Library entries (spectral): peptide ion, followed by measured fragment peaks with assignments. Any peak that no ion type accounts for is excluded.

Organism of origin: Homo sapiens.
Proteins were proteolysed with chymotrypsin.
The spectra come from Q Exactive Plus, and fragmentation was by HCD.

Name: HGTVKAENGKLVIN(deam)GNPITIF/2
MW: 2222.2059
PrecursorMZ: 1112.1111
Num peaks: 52
110.072 23 imm. H
120.081 13 imm. F
183.149 26 int PI-CO
187.144 15 int IT-CO
195.088 34 b(2)
211.144 20 int PI
215.139 32 int IT
287.099 14 int N(deam)GN
294.181 24 int PIT-H2O
296.135 21 b(3)
312.192 40 int PIT
325.187 9 int NPI
377.192 12 b(4)-H2O
395.204 33 b(4)
400.182 12 int IN(deam)GN
425.277 23 int PITI
523.299 26 b(5)
572.344 9 y(5)-H2O
576.326 20 b(6)-H2O
590.356 61 y(5)
594.336 14 b(6)
674.390 14 b(13)^2
723.381 32 b(7)
731.905 17 b(14)^2
808.436 16 b(16)-H2O^2
808.927 17 b(16)-NH3^2
817.437 52 b(16)^2
837.419 23 b(8)
856.960 10 b(17)-H2O^2
857.462 13 b(17)-H2O^2 isotope
865.964 31 b(17)^2
876.448 14 y(8)
913.503 18 b(18)-H2O^2
913.998 22 b(18)-NH3^2
922.505 95 b(18)^2
964.025 72 b(19)-H2O^2
973.030 77 b(19)^2
989.533 22 y(9)
1020.568 58 b(20)-H2O^2
1022.539 25 b(10)
1029.573 67 b(20)^2
1103.106 33 p-H2O^2
1117.614 17 b(11)-H2O
1135.626 27 b(11)
1234.694 66 b(12)
1330.758 10 b(13)-NH3
1347.776 100 b(13)
1462.803 58 b(14)
1519.822 11 b(15)
1616.852 10 b(16)-NH3
1633.869 43 b(16)
1700.927 10 y(16)
Chance of being right: 0.99

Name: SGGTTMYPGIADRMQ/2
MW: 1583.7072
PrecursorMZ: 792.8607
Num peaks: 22
101.071 3 imm. Q
136.076 11 imm. Y
147.077 4 y(1)
202.082 4 b(3)
242.150 6 int GIA
285.121 4 b(4)-H2O
386.167 7 b(5)-H2O
434.220 6 y(3)
444.225 4 y(8)^2
517.206 10 b(6)-H2O
525.755 2 y(9)^2
549.242 4 y(4)
620.282 12 y(5)
680.267 6 b(7)-H2O
790.392 7 y(7)
869.434 2 y(8)-H2O
870.417 4 y(8)-NH3
887.440 100 y(8)
1018.470 4 b(11)-H2O
1050.504 25 y(9)
1181.538 12 y(10)
1282.578 5 y(11)
Chance of being right: 0.99

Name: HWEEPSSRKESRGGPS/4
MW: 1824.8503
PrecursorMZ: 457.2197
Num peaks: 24
102.055 46 imm. E
110.072 50 imm. H
159.092 6 imm. W
203.102 3 y(2)
296.151 12 a(2)
324.146 33 b(2)
415.549 43 y(12)^3
435.177 35 b(3)-H2O
445.171 3 int WEE
452.714 11 p-H2O^4
452.968 7 p-NH3^4
453.186 37 b(3)
487.262 3 y(9)^2
521.774 13 y(10)-H2O^2
530.778 30 y(10)^2
541.925 48 b(14)^3
554.237 3 a(4)
565.289 10 y(11)-H2O^2
565.784 8 y(11)-NH3^2
574.295 83 y(11)^2
582.230 34 b(4)
613.814 18 y(12)-H2O^2
622.821 100 y(12)^2
687.342 4 y(13)^2
Chance of being right: 0.99

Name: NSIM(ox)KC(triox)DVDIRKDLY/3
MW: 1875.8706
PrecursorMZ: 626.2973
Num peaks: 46
104.053 3 imm. M
136.076 31 imm. Y
173.128 12 int SI-CO
174.087 22 a(2)
182.081 44 y(1)
184.071 5 b(2)-H2O
201.123 13 int SI
202.082 21 b(2)
229.118 4 int DI
261.126 4 int IM(ox)
276.137 12 int M(ox)K
285.202 3 int RK
295.165 7 y(2)
297.155 10 b(3)-H2O
298.140 3 b(3)-NH3
315.167 11 b(3)
347.697 7 y(5)^2
385.218 4 int DIR
400.227 3 int RKD
404.239 66 y(6)^2
445.174 3 b(4)-NH3
452.748 3 y(7)-H2O^2
453.242 3 y(7)-NH3^2
461.752 100 y(7)^2
462.199 5 b(4)
511.287 25 y(8)^2
513.314 15 int DIRK
538.284 8 y(4)
542.157 8 int M(ox)KC(triox)D
559.271 4 y(13)^3
568.800 24 y(9)^2
588.284 3 y(14)^3
590.295 4 b(5)
620.627 4 p-NH3^3
694.387 16 y(5)
708.343 12 y(11)^2
749.864 12 y(12)-CH4SO^2
781.862 16 y(12)^2
791.863 3 b(13)^2
839.286 4 b(7)-NH3
849.922 5 y(14)-CH4SO^2
856.314 10 b(7)
881.915 4 y(14)^2
922.496 18 y(7)
1136.585 5 y(9)
1287.582 8 y(10)
Chance of being right: 0.90

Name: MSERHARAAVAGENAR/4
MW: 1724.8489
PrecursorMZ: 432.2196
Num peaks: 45
101.071 2 int AG-CO
102.055 34 imm. E
104.053 24 imm. M
110.071 2 imm. H
112.087 4 imm. R-NH3
129.066 4 int AG
158.092 9 y(1)-NH3
159.077 8 int GE-CO
175.119 31 y(1)
186.088 3 int NA
187.072 11 int GE
191.085 3 a(2)
229.129 5 y(2)-NH3
246.156 28 y(2)
264.630 4 y(5)-H2O^2
337.503 12 b(9)^3
343.173 14 y(3)-NH3
360.199 76 y(3)
370.526 5 b(10)^3
394.208 4 y(8)^2
434.714 5 b(7)^2
460.252 4 y(13)^3
461.718 7 b(8)-NH3^2
470.233 7 b(8)^2
471.232 12 y(4)-H2O
472.220 4 y(4)-NH3
489.241 24 y(4)
497.238 11 b(9)-NH3^2
503.267 9 y(14)^3
504.227 2 b(4)
505.751 86 b(9)^2
528.253 13 y(5)-H2O
529.239 9 y(5)-NH3
532.277 82 y(15)^3
546.263 66 y(5)
555.285 100 b(10)^2
582.295 3 b(11)-NH3^2
590.805 31 b(11)^2
599.292 3 y(6)-H2O
600.278 3 y(6)-NH3
610.804 5 b(12)-NH3^2
611.820 4 y(12)^2
617.300 20 y(6)
619.315 83 b(12)^2
683.836 14 b(13)^2
Chance of being right: 0.99

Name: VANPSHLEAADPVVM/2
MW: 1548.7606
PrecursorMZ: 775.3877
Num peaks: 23
110.071 25 imm. H
143.118 7 a(2)
150.058 25 y(1)
171.113 12 b(2)
249.126 53 y(2)
285.158 5 b(3)
296.196 13 int PVV
312.153 11 int DPV
445.250 10 y(4)
544.260 11 b(11)-H2O^2
553.265 30 b(11)^2
601.793 21 b(12)^2
606.295 7 b(6)
651.329 10 b(13)^2
719.385 15 b(7)
848.428 14 b(8)
919.463 13 b(9)
990.497 23 b(10)
1087.513 17 b(11)-H2O
1088.501 7 b(11)-NH3
1105.524 100 b(11)
1202.572 5 b(12)
1301.643 33 b(13)
Chance of being right: 0.99